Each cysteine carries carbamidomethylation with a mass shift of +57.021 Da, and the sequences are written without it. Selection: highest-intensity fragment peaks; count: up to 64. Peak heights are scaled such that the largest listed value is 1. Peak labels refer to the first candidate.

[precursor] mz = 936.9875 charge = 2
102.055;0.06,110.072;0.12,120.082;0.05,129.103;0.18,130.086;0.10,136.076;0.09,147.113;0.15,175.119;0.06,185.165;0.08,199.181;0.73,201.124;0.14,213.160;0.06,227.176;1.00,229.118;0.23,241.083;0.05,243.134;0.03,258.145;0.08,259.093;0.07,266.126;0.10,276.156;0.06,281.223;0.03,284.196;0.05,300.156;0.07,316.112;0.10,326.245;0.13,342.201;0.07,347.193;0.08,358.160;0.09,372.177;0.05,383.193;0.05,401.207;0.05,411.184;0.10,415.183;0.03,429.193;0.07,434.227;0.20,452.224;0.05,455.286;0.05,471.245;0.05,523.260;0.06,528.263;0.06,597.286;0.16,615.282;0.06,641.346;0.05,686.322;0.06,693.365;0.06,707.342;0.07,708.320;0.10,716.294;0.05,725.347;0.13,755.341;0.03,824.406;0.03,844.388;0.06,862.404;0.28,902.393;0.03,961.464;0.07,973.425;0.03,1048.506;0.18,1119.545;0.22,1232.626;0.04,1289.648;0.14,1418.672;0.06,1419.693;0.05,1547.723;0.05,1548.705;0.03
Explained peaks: y1 at 147.113, y2 at 276.156, y3 at 347.193, y4 at 434.227, y5 at 597.286, y6 at 725.347, y7 at 862.404, y8 at 961.464, y9 at 1048.506, y10 at 1119.545, y11 at 1232.626, y12 at 1289.648, y13 at 1418.672, y14 at 1547.723, b2 at 227.176, b3 at 326.245, b4 at 455.286, b6 at 641.346, y1-H2O at 129.103, y1-NH3 at 130.086, y2-H2O at 258.145, y6-H2O at 707.342, y6-NH3 at 708.320, y7-H2O at 844.388, a2 at 199.181, int LV-CO at 185.165, int VE-CO at 201.124, int LV at 213.160, int VE at 229.118, int EE-H2O at 241.083, int EE at 259.093, int HQ at 266.126, int EGL at 300.156, int EEG at 316.112, int LVE at 342.201, int VEE at 358.160, int VEEG at 415.183, int SVHQ at 452.224, int LVEE at 471.245, imm E at 102.055, imm H at 110.072, imm Y at 136.076
Interpretation: LLVEEGLASVHQYSAEK (99%)
Mods: none
Precursor mass error: -1.3 ppm
Share of listed intensity explained: 84%
Cleavages seen: 15 of 16
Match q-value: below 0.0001
Source protein: Probable endonuclease LCL3 (NCU02134, Q7SE42)
Taxon: Neurospora crassa
Measured neutral mass: 1871.960 Da

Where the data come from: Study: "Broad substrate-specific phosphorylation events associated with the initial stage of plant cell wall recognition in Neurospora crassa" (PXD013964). Sample source (organism): Neurospora crassa. Sample details: strain: FGSC 2489; genotype: wild type; medium: Vogel's salts, pre-grown on 2% sucrose; treatment: D-galacturonic acid + L-rhamnose; dose: 1 mM each; time: 2 minute. Proteolysis was carried out with trypsin. The data come from Q Exactive.